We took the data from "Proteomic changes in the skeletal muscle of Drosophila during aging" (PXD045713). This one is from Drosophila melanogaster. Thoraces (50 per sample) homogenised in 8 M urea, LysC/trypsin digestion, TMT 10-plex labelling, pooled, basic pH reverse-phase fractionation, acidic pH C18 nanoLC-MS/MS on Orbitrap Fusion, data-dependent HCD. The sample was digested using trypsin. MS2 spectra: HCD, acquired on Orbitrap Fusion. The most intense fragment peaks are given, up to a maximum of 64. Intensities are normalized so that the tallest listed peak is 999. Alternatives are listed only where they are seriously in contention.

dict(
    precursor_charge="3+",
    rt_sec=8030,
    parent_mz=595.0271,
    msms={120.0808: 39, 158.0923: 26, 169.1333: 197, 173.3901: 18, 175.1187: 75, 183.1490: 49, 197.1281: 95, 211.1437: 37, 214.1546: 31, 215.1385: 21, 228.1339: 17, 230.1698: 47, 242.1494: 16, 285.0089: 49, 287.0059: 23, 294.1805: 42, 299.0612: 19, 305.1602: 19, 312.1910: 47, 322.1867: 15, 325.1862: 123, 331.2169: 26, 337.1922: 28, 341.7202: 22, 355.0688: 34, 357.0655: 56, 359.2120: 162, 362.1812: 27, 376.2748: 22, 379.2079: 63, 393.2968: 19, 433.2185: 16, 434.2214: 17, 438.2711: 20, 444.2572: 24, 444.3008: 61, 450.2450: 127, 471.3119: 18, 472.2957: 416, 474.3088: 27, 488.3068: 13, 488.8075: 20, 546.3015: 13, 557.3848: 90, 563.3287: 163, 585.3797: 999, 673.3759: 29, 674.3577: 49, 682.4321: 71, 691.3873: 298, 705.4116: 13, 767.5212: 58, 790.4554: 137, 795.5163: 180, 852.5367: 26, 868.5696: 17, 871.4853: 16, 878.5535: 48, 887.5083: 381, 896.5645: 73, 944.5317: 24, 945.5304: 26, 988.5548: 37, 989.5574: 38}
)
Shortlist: {"[TMT6plex]-ELLPLTPVQLAGFR": "almost certain"}
Monoisotopic mass: 1782.0606 Da | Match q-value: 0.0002 | Organism: Drosophila melanogaster | Order not shown by the fragments: none
Annotated peaks: immonium F = 120.08, y1-17 = 158.09, internal-PV-28 = 169.13, y1 = 175.12, internal-LP-28 = 183.15, internal-PV = 197.13, internal-LP = 211.14, internal-QL-28 = 214.15, internal-LT = 215.14, internal-VQ = 228.13, tag ion = 230.17, internal-QL = 242.15, internal-PLT-18 = 294.18, y2-17 = 305.16, internal-PLT = 312.19, y2 = 322.19, internal-PVQ = 325.19, a1 = 331.22, b1 = 359.21, y3-17 = 362.18, y3 = 379.21, y4-17 = 433.22, internal-PVQL = 438.27, y8(2+) = 444.26, a2 = 444.30, y4 = 450.25, b2 = 472.30, y5-17 = 546.30, a3 = 557.38, y5 = 563.33, b3 = 585.38, y6-17 = 674.36, b4 = 682.43, y6 = 691.39, a5 = 767.52, y7 = 790.46, b5 = 795.52, a6 = 868.57, b6-18 = 878.55, y8 = 887.51, b6 = 896.56, y9 = 988.55, y9 iso1 = 989.56